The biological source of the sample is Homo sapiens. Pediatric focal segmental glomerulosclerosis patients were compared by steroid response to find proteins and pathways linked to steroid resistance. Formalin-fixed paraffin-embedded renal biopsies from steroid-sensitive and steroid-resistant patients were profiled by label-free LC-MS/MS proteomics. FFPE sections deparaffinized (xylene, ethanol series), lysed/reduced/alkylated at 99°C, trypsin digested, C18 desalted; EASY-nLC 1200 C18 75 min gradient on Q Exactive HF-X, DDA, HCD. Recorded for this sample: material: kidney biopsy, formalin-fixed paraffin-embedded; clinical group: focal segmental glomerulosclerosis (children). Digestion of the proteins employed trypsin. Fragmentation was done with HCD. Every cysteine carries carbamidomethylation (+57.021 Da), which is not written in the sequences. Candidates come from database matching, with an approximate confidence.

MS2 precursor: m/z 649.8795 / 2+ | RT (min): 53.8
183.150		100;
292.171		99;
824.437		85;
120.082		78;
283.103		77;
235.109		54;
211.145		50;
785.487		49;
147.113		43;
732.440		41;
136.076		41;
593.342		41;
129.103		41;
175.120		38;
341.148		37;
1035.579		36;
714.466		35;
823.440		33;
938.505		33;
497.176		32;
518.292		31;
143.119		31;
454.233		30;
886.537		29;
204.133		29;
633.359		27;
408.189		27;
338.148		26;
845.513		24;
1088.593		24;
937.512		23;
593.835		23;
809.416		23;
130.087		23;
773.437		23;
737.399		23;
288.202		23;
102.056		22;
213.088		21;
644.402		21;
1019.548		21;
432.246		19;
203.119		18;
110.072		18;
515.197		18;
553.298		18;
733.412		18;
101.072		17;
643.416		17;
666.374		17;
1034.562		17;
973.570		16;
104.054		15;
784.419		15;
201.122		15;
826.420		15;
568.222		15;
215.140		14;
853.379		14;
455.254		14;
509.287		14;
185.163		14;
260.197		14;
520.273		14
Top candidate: none found